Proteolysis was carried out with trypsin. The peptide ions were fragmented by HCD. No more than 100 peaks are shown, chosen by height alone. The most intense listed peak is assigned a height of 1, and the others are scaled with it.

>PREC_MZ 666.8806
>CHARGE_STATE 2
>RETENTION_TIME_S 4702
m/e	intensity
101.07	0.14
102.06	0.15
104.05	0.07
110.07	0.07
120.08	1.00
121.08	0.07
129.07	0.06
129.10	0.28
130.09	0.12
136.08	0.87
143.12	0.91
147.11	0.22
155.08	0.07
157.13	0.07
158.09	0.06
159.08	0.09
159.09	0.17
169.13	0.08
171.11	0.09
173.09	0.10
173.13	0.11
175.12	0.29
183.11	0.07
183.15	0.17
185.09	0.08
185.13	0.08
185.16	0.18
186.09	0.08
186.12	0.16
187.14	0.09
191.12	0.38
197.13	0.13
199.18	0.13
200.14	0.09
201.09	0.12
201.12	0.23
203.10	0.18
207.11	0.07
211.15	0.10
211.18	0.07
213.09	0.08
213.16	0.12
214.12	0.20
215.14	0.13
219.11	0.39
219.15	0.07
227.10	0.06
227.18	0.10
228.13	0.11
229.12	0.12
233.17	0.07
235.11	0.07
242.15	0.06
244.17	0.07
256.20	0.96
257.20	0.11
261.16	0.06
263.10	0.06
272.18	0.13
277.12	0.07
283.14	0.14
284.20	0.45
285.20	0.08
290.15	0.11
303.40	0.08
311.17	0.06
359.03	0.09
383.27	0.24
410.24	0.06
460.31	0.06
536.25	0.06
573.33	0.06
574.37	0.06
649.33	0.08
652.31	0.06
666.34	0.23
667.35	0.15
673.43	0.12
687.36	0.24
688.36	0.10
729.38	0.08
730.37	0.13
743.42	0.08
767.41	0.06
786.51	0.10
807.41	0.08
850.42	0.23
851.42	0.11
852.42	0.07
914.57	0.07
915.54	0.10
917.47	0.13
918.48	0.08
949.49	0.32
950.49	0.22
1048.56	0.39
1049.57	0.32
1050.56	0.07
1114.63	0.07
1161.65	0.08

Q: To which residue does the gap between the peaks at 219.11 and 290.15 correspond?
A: The two peaks differ by 71.04; this matches alanine (A), residue mass 71.04.

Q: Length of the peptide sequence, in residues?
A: 12 residues.

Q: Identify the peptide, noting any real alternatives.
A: AFAEQLVNLTVK
Confidence: high, 99%

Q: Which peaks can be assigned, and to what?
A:
101.07	Q immonium
102.06	E immonium
120.08	F immonium
121.08	F immonium isotope
129.10	y1-H2O
130.09	y1-NH3
147.11	y1
191.12	a2
219.11	b2
290.15	b3
460.31	y4
673.43	y6
786.51	y7
914.57	y8
1114.63	y10

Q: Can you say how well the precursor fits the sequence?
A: Theoretical m/z = 666.8797, thus error = +1.3 ppm.

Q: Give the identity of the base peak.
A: m/z 120.08 corresponds to F immonium, i.e. the immonium ion of phenylalanine.

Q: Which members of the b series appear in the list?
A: b2 and b3.

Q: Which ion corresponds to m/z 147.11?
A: Ion: y1. m/z: 147.11. Corresponds to the last residue (K), charge 1+.